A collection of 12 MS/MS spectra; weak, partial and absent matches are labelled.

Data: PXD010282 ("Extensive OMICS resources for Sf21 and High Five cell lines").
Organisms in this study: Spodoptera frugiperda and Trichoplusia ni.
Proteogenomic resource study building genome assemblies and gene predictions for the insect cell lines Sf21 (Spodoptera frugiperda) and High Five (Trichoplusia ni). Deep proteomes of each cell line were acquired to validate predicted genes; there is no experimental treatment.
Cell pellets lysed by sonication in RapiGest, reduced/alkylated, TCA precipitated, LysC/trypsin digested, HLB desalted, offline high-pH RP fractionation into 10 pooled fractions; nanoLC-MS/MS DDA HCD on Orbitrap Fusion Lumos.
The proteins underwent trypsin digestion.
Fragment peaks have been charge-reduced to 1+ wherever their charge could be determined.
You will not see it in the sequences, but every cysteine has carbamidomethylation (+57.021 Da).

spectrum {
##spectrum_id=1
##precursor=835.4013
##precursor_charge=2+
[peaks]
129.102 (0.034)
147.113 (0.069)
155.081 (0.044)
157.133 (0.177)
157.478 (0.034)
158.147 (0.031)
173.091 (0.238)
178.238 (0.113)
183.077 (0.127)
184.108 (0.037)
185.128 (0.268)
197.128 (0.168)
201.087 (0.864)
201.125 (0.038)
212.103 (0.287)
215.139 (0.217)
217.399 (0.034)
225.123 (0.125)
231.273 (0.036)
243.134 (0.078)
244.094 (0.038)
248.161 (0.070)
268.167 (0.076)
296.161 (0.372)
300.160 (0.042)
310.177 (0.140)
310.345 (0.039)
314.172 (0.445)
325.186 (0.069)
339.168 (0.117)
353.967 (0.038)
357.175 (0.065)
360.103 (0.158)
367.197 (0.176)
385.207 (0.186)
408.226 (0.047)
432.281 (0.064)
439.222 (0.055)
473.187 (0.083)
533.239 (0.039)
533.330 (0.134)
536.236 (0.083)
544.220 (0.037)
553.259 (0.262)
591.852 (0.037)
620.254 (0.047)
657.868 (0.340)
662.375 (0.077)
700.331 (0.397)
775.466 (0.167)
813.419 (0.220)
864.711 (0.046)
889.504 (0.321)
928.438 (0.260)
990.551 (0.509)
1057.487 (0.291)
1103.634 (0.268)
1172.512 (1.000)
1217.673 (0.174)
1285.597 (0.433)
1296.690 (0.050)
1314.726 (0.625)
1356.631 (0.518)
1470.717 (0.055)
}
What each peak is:
ion	m/z
y1-H2O	129.102
y1	147.113
int. AI-CO	157.133
a2	173.091
b2-H2O	183.077
int. AI	185.128
b2	201.087
int. NE	244.094
b3-H2O	296.161
y2	310.177
b3	314.172
int. DED	360.103
b4-H2O	367.197
b4	385.207
y3	439.222
int. LDED	473.187
y4-NH3	536.236
y4	553.259
y5	700.331
y6	813.419
y7	928.438
y8	1057.487
y9	1172.512
y10	1285.597
y11	1356.631
Best candidate: EAIALDEDLFNEYK [0.99]
Calculated monoisotopic mass: 1668.7883 Da; Source protein: NAD(P)H-hydrate epimerase (LOC113495245, A0A7E5VMY5); Species: Trichoplusia ni; Residues the ladder does not order: E1-A2

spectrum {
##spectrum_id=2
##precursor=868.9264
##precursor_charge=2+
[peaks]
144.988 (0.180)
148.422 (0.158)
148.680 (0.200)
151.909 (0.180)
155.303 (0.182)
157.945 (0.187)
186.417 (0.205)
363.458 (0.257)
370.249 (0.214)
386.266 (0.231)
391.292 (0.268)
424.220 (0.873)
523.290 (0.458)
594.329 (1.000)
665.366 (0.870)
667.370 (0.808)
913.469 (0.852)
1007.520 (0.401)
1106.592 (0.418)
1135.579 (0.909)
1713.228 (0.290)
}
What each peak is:
ion	m/z
y3	424.220
y4	523.290
y5	594.329
y6	665.366
y9	1007.520
y10	1135.579
Best candidate: LSSANEQDNIAAVNYK [0.90]
Calculated monoisotopic mass: 1735.8377 Da; Residues the ladder does not order: L1-E6, D8-I10, N14-K16

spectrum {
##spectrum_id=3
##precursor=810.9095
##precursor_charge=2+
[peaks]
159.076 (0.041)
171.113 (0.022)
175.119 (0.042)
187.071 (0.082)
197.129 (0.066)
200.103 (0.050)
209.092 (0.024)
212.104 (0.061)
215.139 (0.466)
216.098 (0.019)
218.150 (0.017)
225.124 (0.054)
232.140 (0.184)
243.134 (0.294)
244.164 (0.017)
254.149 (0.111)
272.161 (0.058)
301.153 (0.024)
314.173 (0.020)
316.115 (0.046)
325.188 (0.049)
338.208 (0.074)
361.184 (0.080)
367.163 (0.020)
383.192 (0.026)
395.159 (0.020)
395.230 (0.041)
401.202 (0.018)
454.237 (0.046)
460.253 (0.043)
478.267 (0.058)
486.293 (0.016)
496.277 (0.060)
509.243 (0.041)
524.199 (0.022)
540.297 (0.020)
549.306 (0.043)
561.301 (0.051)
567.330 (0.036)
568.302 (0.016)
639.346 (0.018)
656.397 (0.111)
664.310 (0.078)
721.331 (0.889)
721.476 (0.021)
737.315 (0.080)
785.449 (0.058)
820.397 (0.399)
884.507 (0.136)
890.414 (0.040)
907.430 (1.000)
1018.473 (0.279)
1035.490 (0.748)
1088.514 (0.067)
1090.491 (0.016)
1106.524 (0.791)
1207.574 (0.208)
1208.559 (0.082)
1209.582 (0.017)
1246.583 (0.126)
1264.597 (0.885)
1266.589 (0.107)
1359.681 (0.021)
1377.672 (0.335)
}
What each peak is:
ion	m/z
b2	209.092
y2	218.150
a4	367.163
b4	395.159
b5	524.199
y6	656.397
b7	737.315
y7	785.449
y8	884.507
Best candidate: [-17.0265]-QPGEENVVEPEIVAK [0.90]
Calculated monoisotopic mass: 1619.8043 Da; Source protein: Protein lava lamp-like (LOC113508037, A0A7E5X0V2); Species: Trichoplusia ni; Residues the ladder does not order: Q1-P2, G3-E4, N6-V7, P10-V13, A14-K15

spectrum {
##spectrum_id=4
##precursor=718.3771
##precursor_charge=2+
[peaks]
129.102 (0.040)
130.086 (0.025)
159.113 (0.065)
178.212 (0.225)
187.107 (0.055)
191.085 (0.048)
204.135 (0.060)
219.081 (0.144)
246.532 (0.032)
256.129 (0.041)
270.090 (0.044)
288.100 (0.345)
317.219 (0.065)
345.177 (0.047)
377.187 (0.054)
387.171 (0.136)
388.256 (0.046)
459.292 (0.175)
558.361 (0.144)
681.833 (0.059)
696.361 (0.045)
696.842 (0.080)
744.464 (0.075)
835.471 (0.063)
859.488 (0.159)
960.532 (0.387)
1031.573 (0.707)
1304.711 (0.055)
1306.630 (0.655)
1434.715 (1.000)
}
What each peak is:
ion	m/z
y1-H2O	129.102
y1-NH3	130.086
y2-NH3	187.107
a2	191.085
y2	204.135
b2	219.081
b3-H2O	288.100
y3	317.219
int. SSVA	345.177
b4-H2O	387.171
y4	388.256
y5	459.292
y6	558.361
y8	744.464
y9	859.488
y10	960.532
y11	1031.573
y14	1304.711
Best candidate: MSSVATDSVVAALGK [0.99]
Calculated monoisotopic mass: 1434.7388 Da; Source protein: Uncharacterized protein LOC113504913 (LOC113504913, A0A7E5WSE6); Species: Trichoplusia ni; Residues the ladder does not order: S3-V4, S8-V9, G14-K15

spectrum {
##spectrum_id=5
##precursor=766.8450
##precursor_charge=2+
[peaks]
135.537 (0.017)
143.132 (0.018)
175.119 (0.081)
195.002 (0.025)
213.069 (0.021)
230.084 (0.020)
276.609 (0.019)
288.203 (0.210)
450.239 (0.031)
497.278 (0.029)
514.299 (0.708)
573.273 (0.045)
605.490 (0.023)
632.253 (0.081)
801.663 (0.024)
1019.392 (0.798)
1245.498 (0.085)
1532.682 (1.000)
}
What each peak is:
ion	m/z
y1	175.119
y2	288.203
y7 2+	450.239
y4-NH3	497.278
y4	514.299
y9 2+	573.273
b8	1019.392
b10	1245.498
precursor	1532.682
Best candidate: [+42.0106]-MVDMDRNDPELR [0.90]
Calculated monoisotopic mass: 1531.6759 Da; Residues the ladder does not order: M1-D3, M4-D5, R6-D8, P9-E10

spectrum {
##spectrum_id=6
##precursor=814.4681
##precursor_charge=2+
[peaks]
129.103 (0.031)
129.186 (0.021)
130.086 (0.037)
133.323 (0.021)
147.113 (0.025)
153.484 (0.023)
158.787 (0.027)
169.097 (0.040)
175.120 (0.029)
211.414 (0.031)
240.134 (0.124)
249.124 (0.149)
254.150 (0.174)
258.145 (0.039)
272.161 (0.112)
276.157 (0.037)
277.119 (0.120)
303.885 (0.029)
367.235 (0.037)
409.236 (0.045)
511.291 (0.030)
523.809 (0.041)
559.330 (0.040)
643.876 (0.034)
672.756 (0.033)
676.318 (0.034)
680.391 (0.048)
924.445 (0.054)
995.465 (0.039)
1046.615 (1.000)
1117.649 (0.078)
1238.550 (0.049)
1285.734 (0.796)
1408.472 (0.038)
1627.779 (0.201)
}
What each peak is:
ion	m/z
int. AP	169.097
y1	175.120
int. AAP	240.134
b3-H2O	254.150
b3	272.161
int. PGLV	367.235
y3	409.236
b6	511.291
y10 2+	523.809
y11 2+	559.330
y6	680.391
y10	1046.615
y11	1117.649
y13	1285.734
Best candidate: LSAAPAAPGLVLSAPHR [0.90]
Calculated monoisotopic mass: 1626.9206 Da; Source protein: RING-type E3 ubiquitin transferase (LOC113492038, A0A7E5VA05); Species: Trichoplusia ni; Residues the ladder does not order: L1-A3, P5-A6, P8-V11, L12-A14, P15-H16

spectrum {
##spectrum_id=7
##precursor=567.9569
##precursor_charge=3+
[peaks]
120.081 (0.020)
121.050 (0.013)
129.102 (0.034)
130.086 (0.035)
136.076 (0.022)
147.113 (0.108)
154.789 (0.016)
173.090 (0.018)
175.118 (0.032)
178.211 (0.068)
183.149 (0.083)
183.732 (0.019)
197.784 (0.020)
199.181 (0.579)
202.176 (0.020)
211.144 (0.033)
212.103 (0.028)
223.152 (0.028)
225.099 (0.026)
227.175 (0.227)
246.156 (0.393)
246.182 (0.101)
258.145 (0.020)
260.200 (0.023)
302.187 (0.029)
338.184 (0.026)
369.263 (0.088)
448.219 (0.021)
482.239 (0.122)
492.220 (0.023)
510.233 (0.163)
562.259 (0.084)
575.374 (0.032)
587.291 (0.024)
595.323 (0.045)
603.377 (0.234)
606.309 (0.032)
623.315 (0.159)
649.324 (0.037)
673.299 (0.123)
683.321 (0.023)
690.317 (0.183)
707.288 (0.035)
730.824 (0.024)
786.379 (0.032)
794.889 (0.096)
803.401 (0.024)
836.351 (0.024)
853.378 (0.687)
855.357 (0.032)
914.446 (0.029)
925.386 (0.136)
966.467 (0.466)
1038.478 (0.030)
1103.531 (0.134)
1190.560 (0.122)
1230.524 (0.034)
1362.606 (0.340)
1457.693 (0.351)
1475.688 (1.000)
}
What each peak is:
ion	m/z
immonium Y	136.076
y1	175.118
a2	199.181
int. SH	225.099
b2	227.175
y2	246.156
int. SHL	338.184
y4	448.219
y5	562.259
y6-NH3	673.299
y6	690.317
y14-NH3 2+	786.379
y14 2+	794.889
y7-NH3	836.351
y7	853.378
y8	966.467
y9	1103.531
y10	1190.560
y12	1362.606
y13-H2O	1457.693
y13	1475.688
Best candidate: LLLGDSHLYQNSDAR [0.99]
Calculated monoisotopic mass: 1700.8482 Da; Source protein: Heparan-alpha-glucosaminide N-acetyltransferase isoform X1 (LOC113507582, A0A7E5X1D8); Species: Trichoplusia ni; Residues the ladder does not order: G4-D5, S12-D13

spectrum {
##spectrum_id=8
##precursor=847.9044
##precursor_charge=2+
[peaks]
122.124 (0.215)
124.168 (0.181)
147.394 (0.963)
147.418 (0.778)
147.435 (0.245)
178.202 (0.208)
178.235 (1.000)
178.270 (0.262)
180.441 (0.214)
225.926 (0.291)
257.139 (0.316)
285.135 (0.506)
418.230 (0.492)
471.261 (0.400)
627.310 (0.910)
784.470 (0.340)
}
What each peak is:
ion	m/z
a2	257.139
b2	285.135
y4	418.230
Best candidate: HFKEDYTQVEPSSK [0.60]

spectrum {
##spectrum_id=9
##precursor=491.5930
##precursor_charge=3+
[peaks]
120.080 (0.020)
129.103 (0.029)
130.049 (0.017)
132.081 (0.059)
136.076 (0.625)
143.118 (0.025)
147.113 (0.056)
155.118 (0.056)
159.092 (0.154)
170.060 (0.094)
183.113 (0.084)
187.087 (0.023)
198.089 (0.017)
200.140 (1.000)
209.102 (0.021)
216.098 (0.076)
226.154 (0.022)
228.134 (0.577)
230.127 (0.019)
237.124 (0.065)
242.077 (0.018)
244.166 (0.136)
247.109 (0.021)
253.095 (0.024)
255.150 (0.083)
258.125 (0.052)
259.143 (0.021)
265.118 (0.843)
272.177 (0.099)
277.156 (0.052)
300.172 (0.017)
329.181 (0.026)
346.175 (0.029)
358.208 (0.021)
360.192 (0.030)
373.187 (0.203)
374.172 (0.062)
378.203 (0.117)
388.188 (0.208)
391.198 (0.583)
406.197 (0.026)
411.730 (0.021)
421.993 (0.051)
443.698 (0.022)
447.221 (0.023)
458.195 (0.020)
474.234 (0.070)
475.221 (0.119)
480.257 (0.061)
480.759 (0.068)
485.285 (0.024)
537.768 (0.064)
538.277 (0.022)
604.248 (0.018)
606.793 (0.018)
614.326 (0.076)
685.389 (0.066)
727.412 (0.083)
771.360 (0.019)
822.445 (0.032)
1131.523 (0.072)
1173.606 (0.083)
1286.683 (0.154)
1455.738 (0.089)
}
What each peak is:
ion	m/z
y1-H2O	129.103
y1	147.113
immonium W	159.092
y2-H2O	226.154
y2	244.166
a2	272.177
b2	300.172
y3	358.208
y7 2+	411.730
y8 2+	480.257
y8 2+ M+1	480.759
y9 2+	537.768
b10-NH3 2+	606.793
y6	685.389
y7	822.445
y10	1173.606
y11	1286.683
Best candidate: WLVDHHDVINPK [0.90]
Calculated monoisotopic mass: 1471.7572 Da; Residues the ladder does not order: D7-I9

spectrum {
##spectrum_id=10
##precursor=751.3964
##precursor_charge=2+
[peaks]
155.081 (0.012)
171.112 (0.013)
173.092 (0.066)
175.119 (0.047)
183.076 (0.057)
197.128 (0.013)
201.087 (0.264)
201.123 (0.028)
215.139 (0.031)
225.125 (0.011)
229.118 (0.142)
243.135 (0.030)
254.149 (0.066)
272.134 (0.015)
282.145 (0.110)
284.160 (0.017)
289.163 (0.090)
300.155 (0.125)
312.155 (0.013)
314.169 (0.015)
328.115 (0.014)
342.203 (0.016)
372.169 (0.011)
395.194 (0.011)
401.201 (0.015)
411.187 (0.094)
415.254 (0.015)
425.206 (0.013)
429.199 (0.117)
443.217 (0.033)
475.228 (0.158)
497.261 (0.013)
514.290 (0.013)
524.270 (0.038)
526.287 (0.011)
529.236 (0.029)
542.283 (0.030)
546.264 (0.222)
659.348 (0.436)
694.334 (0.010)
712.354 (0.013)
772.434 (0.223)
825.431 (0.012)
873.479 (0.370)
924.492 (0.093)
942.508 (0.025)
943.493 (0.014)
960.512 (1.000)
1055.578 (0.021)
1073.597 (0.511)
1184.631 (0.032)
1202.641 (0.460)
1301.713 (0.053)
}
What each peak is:
ion	m/z
int. AV	171.112
a2	173.092
y1	175.119
b2-H2O	183.076
int. TI-H2O	197.128
b2	201.087
int. LS	201.123
int. TI	215.139
int. EL-H2O	225.125
int. VE	229.118
int. EL	243.135
y2-NH3	272.134
b3-H2O	282.145
y2	289.163
b3	300.155
int. VEL	342.203
a4	401.201
b4-H2O	411.187
int. LSTI	415.254
b4	429.199
y4	475.228
a5	514.290
b5-H2O	524.270
y5-NH3	529.236
b5	542.283
y5	546.264
y6	659.348
b7-H2O	712.354
y7	772.434
b8-H2O	825.431
y8	873.479
y9-H2O	942.508
y9-NH3	943.493
y9	960.512
y10-H2O	1055.578
y10	1073.597
y11-H2O	1184.631
y11	1202.641
y12	1301.713
Best candidate: EAVELSTIIAGENR [0.99]
Calculated monoisotopic mass: 1500.7784 Da; Source protein: Nuclear pore complex protein (LOC113505821, A0A7E5WVA0); Species: Trichoplusia ni; Residues the ladder does not order: E1-A2, G11-E12

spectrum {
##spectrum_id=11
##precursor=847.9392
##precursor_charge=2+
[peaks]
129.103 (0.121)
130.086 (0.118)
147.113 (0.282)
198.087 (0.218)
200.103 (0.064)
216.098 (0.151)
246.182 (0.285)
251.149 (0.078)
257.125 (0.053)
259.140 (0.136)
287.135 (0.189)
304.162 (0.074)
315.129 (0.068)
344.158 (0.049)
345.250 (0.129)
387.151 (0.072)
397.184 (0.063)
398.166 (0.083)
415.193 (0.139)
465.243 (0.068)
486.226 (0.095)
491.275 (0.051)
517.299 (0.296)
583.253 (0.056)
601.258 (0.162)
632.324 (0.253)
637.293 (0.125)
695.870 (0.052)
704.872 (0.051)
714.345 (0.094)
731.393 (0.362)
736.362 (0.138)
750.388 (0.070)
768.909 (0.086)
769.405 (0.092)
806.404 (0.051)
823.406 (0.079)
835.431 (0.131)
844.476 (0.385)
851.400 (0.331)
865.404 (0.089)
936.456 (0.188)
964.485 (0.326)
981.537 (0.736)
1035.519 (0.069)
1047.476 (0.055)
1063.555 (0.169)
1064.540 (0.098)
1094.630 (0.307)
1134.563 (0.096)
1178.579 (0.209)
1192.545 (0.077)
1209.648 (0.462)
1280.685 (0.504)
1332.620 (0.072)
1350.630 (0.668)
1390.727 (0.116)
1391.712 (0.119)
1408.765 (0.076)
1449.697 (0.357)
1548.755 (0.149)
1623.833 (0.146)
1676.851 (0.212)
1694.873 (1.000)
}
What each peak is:
ion	m/z
y1-H2O	129.103
y1-NH3	130.086
y1	147.113
b3-H2O	198.087
int. AQ	200.103
b3	216.098
y2	246.182
int. IH	251.149
int. GAQ	257.125
a4	259.140
b4	287.135
int. QAD	315.129
int. SGAQ	344.158
y3	345.250
int. VDGD	387.151
b5-H2O	397.184
b5-NH3	398.166
b5	415.193
int. HLVD	465.243
b6	486.226
y9 2+	491.275
y5	517.299
b7-H2O	583.253
b7	601.258
y6	632.324
y13-H2O 2+	695.870
y13 2+	704.872
b8	714.345
y7	731.393
y15 2+	768.909
y15 2+ M+1	769.405
a9	823.406
y8	844.476
b9	851.400
b10	964.485
y9	981.537
b11	1063.555
y10	1094.630
b12	1178.579
y11	1209.648
y12	1280.685
b14-H2O	1332.620
b14	1350.630
y13-H2O	1390.727
y13-NH3	1391.712
b15	1449.697
b16	1548.755
y16	1623.833
precursor	1694.873
Best candidate: ASGAQADIHLVDGDVVK [0.99]
Calculated monoisotopic mass: 1693.8635 Da; Source protein: Persulfide dioxygenase ETHE1, mitochondrial (LOC113495810, A0A7E5VQF9); Species: Trichoplusia ni; Residues the ladder does not order: G13-D14

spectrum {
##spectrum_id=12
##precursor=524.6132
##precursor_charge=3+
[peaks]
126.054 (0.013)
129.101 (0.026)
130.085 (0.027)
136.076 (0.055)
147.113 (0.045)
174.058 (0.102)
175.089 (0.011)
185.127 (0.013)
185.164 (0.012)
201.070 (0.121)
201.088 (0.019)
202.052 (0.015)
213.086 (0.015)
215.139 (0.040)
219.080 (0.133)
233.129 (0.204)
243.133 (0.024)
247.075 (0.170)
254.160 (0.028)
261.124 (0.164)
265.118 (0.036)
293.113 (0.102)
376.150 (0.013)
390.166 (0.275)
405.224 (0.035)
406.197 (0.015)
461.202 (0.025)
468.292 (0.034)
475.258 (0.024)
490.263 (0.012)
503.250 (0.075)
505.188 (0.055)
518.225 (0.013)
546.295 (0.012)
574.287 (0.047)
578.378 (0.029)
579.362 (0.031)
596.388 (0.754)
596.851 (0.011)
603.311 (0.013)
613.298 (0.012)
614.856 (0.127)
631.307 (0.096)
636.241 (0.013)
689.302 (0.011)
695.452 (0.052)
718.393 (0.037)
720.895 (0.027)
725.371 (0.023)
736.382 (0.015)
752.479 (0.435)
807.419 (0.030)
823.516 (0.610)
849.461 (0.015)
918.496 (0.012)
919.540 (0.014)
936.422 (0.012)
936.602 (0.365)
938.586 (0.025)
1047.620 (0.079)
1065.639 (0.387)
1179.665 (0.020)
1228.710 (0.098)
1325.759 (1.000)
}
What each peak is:
ion	m/z
y1-H2O	129.101
y1-NH3	130.085
immonium Y	136.076
y1	147.113
int. IA	185.127
int. DP	213.086
int. EI-CO	215.139
a2	219.080
int. PY-CO	233.129
int. EI	243.133
b2	247.075
int. PR	254.160
int. PY	261.124
int. YE-CO	265.118
int. YE	293.113
int. DPY	376.150
int. PYE	390.166
int. YEI	406.197
int. PYEI	503.250
int. PYEIA	574.287
y5-NH3	579.362
y5	596.388
y11 2+	614.856
int. PYEIAG	631.307
b5	636.241
y6	695.452
y13 2+	720.895
y7	752.479
y8	823.516
y9	936.602
y10-H2O	1047.620
y10	1065.639
y11	1228.710
y12	1325.759
Best candidate: MDPYEIAGVPRPVK [0.99]
Calculated monoisotopic mass: 1570.8177 Da; Source protein: Proteasome activator complex subunit 4B-like (LOC113498779, A0A7E5W289); Species: Trichoplusia ni; Residues the ladder does not order: P10-V13